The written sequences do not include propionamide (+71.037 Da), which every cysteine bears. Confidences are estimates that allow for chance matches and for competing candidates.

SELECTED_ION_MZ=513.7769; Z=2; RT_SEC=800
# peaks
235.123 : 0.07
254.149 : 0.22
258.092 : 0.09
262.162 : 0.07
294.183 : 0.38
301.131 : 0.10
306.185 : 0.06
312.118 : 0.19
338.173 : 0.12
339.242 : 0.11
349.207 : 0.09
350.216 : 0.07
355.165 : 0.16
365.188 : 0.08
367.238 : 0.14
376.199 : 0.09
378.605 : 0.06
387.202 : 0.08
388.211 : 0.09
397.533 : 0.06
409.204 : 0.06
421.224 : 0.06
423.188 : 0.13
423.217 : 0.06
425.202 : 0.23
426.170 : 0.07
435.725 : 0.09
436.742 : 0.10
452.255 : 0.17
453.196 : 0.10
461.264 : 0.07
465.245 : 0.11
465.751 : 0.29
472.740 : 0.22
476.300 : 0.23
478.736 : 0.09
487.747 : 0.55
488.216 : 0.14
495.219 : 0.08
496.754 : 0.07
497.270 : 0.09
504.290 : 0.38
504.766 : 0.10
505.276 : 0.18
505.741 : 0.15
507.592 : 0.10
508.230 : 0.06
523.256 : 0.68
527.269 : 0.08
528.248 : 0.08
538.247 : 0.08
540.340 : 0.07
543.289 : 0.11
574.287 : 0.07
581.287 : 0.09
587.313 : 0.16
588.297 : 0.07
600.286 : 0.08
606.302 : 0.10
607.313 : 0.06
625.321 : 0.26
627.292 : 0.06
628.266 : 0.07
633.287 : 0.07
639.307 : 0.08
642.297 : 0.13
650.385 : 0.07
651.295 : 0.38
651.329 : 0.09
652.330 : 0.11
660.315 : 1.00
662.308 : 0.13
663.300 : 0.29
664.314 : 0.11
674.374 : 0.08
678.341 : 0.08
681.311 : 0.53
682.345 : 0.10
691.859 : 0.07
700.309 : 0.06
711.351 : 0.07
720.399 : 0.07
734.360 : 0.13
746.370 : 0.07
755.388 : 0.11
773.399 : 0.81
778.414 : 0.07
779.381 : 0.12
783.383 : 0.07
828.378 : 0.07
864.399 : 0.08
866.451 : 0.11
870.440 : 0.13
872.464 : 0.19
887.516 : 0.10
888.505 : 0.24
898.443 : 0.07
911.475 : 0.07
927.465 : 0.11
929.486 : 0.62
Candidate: PGVLHCTTK, near certain
PTMs: only the fixed ones
Monoisotopic mass: 1025.5328 Da
Matched intensity: 35%
Cleavages seen: 7 of 8
Specificity: one end was not made by the enzyme
Residues whose order the peaks leave open: T8-K9
Ions assigned: 254.149 [b3+], 349.207 [y3+], 350.216 [internal VLH], 367.238 [b4+], 387.202 [y6++], 436.742 [y7++], 465.245 [y8++], 476.300 [a5+], 504.290 [b5+], 504.766 [prec-H2O++], 523.256 [y4+], 642.297 [y5-H2O+], 660.315 [y5+], 678.341 [b6+], 755.388 [y6-H2O+], 773.399 [y6+], 779.381 [b7+], 872.464 [y7+], 911.475 [y8-H2O+], 929.486 [y8+]

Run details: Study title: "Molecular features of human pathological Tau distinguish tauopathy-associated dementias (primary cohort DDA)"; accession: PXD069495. Sample source (organism): Homo sapiens. Pathological Tau was isolated from post-mortem brains of people with different tauopathies (Alzheimer disease, familial AD, chronic traumatic encephalopathy, corticobasal degeneration, Pick's disease, progressive supranuclear palsy, dementia with Lewy bodies) and healthy controls to map disease-specific post-translational modifications. This subset holds data-dependent acquisition runs of sarkosyl-insoluble Tau fractions from Alzheimer disease and chronic traumatic encephalopathy cases. The protease used was trypsin. Mass spectrometer: timsTOF Pro.